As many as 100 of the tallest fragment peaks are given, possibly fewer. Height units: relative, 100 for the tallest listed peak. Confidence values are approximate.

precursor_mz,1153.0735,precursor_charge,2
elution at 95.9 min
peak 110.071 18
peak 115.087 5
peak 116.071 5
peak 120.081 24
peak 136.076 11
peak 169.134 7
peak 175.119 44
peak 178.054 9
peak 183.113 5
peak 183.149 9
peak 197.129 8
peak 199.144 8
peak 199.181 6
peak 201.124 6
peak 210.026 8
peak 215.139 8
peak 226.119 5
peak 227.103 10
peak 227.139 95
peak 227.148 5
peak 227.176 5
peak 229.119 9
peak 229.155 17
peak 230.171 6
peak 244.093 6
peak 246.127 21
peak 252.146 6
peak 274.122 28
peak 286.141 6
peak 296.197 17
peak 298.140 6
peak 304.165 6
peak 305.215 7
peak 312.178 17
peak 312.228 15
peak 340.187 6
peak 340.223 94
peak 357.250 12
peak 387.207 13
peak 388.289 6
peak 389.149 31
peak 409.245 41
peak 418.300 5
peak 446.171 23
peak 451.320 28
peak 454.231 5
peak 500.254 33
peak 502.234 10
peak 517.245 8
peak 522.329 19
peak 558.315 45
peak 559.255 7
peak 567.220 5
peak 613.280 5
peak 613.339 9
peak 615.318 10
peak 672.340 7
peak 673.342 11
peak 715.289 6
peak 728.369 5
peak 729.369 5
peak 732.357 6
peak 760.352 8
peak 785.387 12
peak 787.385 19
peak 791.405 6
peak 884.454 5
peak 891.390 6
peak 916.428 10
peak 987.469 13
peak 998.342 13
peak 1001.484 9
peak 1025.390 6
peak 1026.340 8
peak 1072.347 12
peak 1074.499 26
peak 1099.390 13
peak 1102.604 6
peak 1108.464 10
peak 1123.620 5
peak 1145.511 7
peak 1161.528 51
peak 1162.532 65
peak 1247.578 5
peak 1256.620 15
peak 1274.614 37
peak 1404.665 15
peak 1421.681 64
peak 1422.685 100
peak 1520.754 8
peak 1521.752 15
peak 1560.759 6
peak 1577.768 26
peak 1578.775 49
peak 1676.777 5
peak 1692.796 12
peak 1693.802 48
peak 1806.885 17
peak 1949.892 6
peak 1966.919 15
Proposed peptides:
1. (+42.01)-ALLC(+57.02)LDGVFLSSAENDFVHR (99%)
Bond coverage: 17 of 19; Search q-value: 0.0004; Source protein: R3H and coiled-coil domain-containing protein 1 (R3hcc1, Q8BSI6); Protein's organism: Mus musculus
Assignments:
y1 +R 175.119
y2 +H 312.178
y4 +FV 558.315
y5 +D 673.342
y6 +N 787.385
y7 +E 916.428
y8 +A 987.469
y9 +S 1074.499
y10 +S 1161.528
y11 +L 1274.614
y12 +F 1421.681
y13 +V 1520.754
y14 +G 1577.768
y15 +D 1692.796
b2 +(+42.01)-AL 227.139
b3 +L 340.223
b4 +C(+57.02) 500.254
b5 +L 613.339
b6 +D 728.369
b7 +G 785.387
b8 +V 884.454
y12-NH3 1404.665
y14-NH3 1560.759
a2 199.144
a3 312.228
internal-LS-H2O 183.113
internal-LL-CO 199.181
internal-LS 201.124
internal-LL 227.176
internal-LD 229.119
internal-EN 244.093
internal-LC(+57.02)-CO 246.127
internal-LC(+57.02) 274.122
internal-LDG 286.141
internal-GVF 304.165
internal-LLC(+57.02) 387.207
internal-C(+57.02)LD 389.149
internal-C(+57.02)LDG 446.171
internal-LC(+57.02)LD 502.234
imm H 110.071
imm F 120.081
y10 13C 1162.532
y12 13C 1422.685

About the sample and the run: Species in the dataset: Acyrthosiphon pisum and Mus musculus. The sample: material: tissue membrane protein fraction (pooled TMT mix of six tissues); tmt channels: kidney, heart, brain, liver, brown adipose tissue, white adipose tissue (2 replicates each), tissue mixture; extract: SDC-ACE enriched de-palmitoylated peptides; method: TMTpro labelling, high pH RP fractionation, Orbitrap Exploris 480, HCD; fraction: high pH fraction 04. The peptides come from proteins digested with trypsin. Spectra were acquired by HCD fragmentation.